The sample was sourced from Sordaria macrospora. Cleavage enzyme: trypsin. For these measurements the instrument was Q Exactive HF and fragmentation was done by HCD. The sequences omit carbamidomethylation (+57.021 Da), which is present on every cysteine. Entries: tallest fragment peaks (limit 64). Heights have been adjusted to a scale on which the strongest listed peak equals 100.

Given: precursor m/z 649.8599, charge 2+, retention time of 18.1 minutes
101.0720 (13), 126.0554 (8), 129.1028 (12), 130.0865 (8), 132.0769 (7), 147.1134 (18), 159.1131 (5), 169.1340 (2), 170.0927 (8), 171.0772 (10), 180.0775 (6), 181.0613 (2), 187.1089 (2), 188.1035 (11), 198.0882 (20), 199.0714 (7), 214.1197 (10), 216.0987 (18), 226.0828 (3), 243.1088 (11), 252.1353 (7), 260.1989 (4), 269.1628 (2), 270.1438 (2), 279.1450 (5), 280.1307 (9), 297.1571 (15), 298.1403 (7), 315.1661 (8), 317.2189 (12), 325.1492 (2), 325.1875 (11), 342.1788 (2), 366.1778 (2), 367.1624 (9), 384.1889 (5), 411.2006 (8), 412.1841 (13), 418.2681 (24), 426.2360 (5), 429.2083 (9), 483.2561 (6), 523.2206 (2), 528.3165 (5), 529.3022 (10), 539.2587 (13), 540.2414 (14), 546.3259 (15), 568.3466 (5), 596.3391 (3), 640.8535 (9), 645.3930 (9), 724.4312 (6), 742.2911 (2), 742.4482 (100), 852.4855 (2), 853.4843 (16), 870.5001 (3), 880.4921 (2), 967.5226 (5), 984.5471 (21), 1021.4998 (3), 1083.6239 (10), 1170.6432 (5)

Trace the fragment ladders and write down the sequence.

The precursor is at m/z 649.8599, its charge is 2+, and its neutral mass is 1297.705 Da.

y series read C-terminus first; origin at water plus a proton (19.018):
y1 147.1134: +128.0956 = K
y2 260.1989: +113.0855 = L/I
y3 317.2189: +57.0200 = G
y4 418.2681: +101.0492 = T
y5 546.3259: +128.0578 = Q
y6 645.3930: +99.0671 = V
y7 742.4482: +97.0552 = P
y8 870.5001: +128.0519 = Q
y9 984.5471: +114.0470 = N
y10 1083.6239: +99.0768 = V
y11 1170.6432: +87.0193 = S
What is left from the last y ion to MH+: 128.07 = Q

The b ions, taken from the N-terminus, build up from a proton (1.007):
b2 216.0987: +215.0914 = a gap that fits N + T, or Q + S (order open)
b3 315.1661: +99.0674 = V
b4 429.2083: +114.0422 = N

QSVNQPVQTGLK matches; calculated mass 1297.699 Da. The masses do not tell L from I, so that choice is not read from the ladders.

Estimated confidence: 99%
Identified fragments: a1 at 101.0720; y1-H2O at 129.1028; y1-NH3 at 130.0865; y1 at 147.1134; internal SV-CO at 159.1131; internal SV at 187.1089; a2 at 188.1035; b2-H2O at 198.0882; b2-NH3 at 199.0714; internal VN at 214.1197; b2 at 216.0987; internal NQ at 243.1088; y2 at 260.1989; b3-H2O at 297.1571; b3-NH3 at 298.1403; b3 at 315.1661; y3 at 317.2189; internal QPV at 325.1875; internal VNQ at 342.1788; b4-H2O at 411.2006; b4-NH3 at 412.1841; y4 at 418.2681; internal PVQT at 426.2360; b4 at 429.2083; internal PVQTG at 483.2561; y5-H2O at 528.3165; y5-NH3 at 529.3022; b5-H2O at 539.2587; b5-NH3 at 540.2414; y5 at 546.3259; internal PVQTGL at 596.3391; prec-H2O++ at 640.8535; y6 at 645.3930; y7-H2O at 724.4312; y7 at 742.4482; y8-H2O at 852.4855; y8-NH3 at 853.4843; y8 at 870.5001; y9-NH3 at 967.5226; y9 at 984.5471; b10-H2O at 1021.4998; y10 at 1083.6239; y11 at 1170.6432